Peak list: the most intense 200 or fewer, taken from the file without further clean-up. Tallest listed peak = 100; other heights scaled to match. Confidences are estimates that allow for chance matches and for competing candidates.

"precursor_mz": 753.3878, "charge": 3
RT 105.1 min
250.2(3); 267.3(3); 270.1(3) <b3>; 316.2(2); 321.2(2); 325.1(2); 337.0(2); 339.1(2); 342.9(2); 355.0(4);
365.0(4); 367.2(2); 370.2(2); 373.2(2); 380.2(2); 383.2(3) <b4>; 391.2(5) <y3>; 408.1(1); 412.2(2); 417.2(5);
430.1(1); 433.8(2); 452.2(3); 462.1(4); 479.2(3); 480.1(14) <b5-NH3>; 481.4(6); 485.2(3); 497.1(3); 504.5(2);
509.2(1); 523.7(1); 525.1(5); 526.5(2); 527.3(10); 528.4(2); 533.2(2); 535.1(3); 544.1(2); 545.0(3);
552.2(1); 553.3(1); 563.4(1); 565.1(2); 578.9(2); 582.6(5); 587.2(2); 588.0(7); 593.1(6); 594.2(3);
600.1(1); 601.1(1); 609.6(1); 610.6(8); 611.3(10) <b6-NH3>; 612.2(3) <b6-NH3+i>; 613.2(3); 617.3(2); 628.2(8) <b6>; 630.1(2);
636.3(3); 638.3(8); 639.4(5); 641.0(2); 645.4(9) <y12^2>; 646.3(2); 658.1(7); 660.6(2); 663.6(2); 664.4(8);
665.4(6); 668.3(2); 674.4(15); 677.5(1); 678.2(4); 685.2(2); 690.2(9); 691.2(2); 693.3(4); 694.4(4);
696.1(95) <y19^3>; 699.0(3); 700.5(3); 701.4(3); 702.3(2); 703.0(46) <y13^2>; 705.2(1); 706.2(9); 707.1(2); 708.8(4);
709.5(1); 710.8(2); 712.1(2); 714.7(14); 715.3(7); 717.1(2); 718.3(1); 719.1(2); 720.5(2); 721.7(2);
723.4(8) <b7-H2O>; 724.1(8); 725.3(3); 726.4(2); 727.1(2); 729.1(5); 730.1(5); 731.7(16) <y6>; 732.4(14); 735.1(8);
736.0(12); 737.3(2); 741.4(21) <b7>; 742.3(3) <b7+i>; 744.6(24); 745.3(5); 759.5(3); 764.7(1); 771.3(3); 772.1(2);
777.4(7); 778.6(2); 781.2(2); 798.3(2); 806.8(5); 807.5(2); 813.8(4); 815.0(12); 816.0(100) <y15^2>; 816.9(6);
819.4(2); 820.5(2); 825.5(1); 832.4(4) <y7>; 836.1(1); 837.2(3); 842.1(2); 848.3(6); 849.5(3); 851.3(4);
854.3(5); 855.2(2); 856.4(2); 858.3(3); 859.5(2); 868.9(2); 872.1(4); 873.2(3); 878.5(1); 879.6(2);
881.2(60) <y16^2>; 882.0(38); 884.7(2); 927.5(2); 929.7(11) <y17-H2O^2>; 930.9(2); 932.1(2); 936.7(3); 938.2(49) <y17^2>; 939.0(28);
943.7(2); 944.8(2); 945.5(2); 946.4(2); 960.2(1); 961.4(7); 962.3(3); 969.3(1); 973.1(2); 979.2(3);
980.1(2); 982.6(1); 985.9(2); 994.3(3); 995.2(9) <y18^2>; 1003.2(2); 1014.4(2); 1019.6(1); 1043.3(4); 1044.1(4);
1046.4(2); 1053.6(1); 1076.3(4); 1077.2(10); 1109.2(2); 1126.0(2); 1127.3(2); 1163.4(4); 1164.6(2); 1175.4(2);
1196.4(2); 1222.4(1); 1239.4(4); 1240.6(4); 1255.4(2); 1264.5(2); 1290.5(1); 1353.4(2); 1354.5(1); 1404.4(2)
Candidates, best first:
  DGPLNMILDDGGDLTNLIHTK(+6) (prob. 0.99)
Modified residues: a heavy SILAC label on K21 | Chemical formula: C90[13C]6H158N26O34S | Precursor mass error: +2.7 ppm | Bonds covered: 11 of 20

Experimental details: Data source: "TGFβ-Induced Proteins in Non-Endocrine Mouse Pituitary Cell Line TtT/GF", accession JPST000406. The sample comes from Mus musculus. Conditions of this sample: strain: TtT/GF; material: cultured cells; silac mix: vehicle (light) and SB431542 TGFβ receptor I inhibitor (heavy); fraction: fraction 2. The digest was prepared with trypsin. Instrument for these spectra: LTQ Orbitrap. Fragment m/z values are accurate only to about 0.5.